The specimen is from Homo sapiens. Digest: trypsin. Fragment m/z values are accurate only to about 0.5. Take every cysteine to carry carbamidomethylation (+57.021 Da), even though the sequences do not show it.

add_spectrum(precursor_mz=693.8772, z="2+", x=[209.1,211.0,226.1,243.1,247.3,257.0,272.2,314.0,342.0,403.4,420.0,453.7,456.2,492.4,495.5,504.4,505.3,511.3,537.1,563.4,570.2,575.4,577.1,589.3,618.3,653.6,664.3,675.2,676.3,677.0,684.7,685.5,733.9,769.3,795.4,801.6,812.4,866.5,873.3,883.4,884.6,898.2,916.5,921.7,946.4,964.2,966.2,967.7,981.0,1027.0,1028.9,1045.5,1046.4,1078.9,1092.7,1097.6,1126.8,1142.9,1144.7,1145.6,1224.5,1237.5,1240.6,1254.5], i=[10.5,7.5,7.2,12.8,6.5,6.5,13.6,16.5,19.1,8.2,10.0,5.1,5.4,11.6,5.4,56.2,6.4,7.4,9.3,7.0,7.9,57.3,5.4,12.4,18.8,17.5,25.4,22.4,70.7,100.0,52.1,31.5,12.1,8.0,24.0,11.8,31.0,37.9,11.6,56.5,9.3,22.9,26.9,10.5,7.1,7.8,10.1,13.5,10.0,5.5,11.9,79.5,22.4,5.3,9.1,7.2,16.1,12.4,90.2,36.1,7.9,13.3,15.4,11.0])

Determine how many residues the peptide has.
12 residues.

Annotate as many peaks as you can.
- y(3), 403.4
- y(4), 504.4
- y(5), 575.4
- y(7), 801.6
- y(8), 916.5
- y(9), 1045.5
- y(10), 1144.7
- b(2), 243.1
- b(3), 342.0
- b(7), 812.4
- b(8), 883.4
- b(10), 1097.6
- b(11), 1240.6
- y(2)-H2O, 272.2
- b(2)-NH3, 226.1
- b(7)-NH3, 795.4
- b(8)-NH3, 866.5
- a(3), 314.0
- p-H2O^2+, 684.7
- y(4) isotope, 505.3
- y(9) isotope, 1046.4
- y(10) isotope, 1145.6

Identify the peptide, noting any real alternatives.
NQVEDLLATLE[Methyl]K - 90%

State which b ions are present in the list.
b2, b3, b7, b8, b10 and b11.